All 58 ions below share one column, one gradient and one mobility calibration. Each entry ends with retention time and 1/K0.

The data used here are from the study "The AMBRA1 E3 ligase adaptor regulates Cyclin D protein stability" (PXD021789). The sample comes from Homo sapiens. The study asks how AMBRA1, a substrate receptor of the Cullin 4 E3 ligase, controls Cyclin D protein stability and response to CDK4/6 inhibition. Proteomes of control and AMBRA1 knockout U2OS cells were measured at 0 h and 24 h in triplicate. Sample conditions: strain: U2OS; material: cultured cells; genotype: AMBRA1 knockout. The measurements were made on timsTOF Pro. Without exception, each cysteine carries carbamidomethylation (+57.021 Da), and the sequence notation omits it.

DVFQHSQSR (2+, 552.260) RT 1.6 min; 1/K0 = 0.871
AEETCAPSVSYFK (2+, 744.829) RT 16.3 min; 1/K0 = 1.006
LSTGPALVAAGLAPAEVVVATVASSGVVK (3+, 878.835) RT 42.6 min; 1/K0 = 1.132
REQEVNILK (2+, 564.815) RT 9.0 min; 1/K0 = 0.894
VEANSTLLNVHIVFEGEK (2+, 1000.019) RT 25.2 min; 1/K0 = 1.194
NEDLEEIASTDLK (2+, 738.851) RT 20.5 min; 1/K0 = 1.011
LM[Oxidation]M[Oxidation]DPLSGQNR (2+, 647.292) RT 9.5 min; 1/K0 = 0.926
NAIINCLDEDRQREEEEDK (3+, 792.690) RT 15.3 min; 1/K0 = 0.973
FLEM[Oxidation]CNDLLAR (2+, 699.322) RT 19.1 min; 1/K0 = 0.999
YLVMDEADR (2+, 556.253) RT 13.2 min; 1/K0 = 0.884
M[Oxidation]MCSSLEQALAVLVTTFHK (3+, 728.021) RT 40.3 min; 1/K0 = 0.998
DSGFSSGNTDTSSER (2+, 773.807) RT 4.8 min; 1/K0 = 0.998
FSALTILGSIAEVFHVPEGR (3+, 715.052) RT 44.5 min; 1/K0 = 0.969
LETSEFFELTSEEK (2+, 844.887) RT 24.5 min; 1/K0 = 1.071
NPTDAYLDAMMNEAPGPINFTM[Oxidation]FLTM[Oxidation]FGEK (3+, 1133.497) RT 42.6 min; 1/K0 = 1.136
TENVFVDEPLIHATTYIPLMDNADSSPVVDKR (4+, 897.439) RT 31.6 min; 1/K0 = 1.085
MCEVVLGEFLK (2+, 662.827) RT 27.1 min; 1/K0 = 0.957
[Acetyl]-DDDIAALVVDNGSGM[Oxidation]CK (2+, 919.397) RT 25.2 min; 1/K0 = 1.190
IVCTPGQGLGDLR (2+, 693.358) RT 17.0 min; 1/K0 = 0.997
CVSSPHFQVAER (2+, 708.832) RT 11.4 min; 1/K0 = 0.998
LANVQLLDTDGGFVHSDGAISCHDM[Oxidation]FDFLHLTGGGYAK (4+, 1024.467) RT 30.3 min; 1/K0 = 1.093
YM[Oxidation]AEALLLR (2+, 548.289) RT 19.6 min; 1/K0 = 0.890
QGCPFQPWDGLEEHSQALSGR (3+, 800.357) RT 23.0 min; 1/K0 = 0.920
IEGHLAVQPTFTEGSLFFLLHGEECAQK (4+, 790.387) RT 31.8 min; 1/K0 = 1.059
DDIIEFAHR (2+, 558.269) RT 16.0 min; 1/K0 = 0.894
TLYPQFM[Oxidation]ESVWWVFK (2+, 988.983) RT 36.1 min; 1/K0 = 1.170
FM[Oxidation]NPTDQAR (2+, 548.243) RT 6.8 min; 1/K0 = 0.874
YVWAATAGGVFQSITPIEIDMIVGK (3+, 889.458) RT 40.2 min; 1/K0 = 1.085
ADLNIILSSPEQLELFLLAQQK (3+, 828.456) RT 40.8 min; 1/K0 = 1.065
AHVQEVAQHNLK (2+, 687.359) RT 4.2 min; 1/K0 = 1.001
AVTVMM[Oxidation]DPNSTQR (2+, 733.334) RT 9.9 min; 1/K0 = 0.988
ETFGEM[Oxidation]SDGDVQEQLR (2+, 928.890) RT 14.9 min; 1/K0 = 1.106
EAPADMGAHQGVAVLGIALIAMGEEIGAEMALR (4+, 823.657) RT 47.0 min; 1/K0 = 1.089
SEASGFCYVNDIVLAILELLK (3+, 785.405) RT 47.2 min; 1/K0 = 1.008
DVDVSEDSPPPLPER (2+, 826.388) RT 16.9 min; 1/K0 = 1.025
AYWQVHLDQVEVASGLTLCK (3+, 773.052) RT 27.6 min; 1/K0 = 1.029
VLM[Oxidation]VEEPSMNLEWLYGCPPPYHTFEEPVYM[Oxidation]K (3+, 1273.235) RT 31.8 min; 1/K0 = 1.177
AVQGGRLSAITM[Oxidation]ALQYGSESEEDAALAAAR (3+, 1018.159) RT 36.4 min; 1/K0 = 1.219
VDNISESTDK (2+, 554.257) RT 1.3 min; 1/K0 = 0.858
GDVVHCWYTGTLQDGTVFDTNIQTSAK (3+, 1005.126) RT 25.8 min; 1/K0 = 1.058
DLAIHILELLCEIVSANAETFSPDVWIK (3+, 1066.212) RT 47.2 min; 1/K0 = 1.083
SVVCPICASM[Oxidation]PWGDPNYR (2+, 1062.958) RT 21.9 min; 1/K0 = 1.169
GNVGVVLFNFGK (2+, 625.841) RT 26.5 min; 1/K0 = 0.951
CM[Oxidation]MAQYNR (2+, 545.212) RT 4.0 min; 1/K0 = 0.863
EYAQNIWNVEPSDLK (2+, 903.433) RT 23.0 min; 1/K0 = 1.121
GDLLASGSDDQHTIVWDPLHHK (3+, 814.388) RT 21.4 min; 1/K0 = 1.035
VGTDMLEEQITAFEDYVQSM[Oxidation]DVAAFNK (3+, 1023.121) RT 40.2 min; 1/K0 = 1.045
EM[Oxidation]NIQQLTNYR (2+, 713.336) RT 15.4 min; 1/K0 = 0.986
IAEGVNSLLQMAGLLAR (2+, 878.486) RT 38.0 min; 1/K0 = 1.118
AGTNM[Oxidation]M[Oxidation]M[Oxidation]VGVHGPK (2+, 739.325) RT 4.8 min; 1/K0 = 1.020
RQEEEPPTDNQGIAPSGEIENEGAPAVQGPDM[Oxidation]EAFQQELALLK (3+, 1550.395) RT 28.9 min; 1/K0 = 1.243
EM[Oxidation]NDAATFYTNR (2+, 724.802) RT 11.6 min; 1/K0 = 0.982
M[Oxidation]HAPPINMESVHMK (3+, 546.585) RT 13.8 min; 1/K0 = 0.869
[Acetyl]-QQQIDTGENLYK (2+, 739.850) RT 13.4 min; 1/K0 = 1.004
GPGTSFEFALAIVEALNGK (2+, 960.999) RT 43.5 min; 1/K0 = 1.146
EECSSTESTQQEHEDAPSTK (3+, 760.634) RT 3.7 min; 1/K0 = 0.894
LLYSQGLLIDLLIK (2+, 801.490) RT 39.0 min; 1/K0 = 1.085
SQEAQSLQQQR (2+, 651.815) RT 1.6 min; 1/K0 = 0.939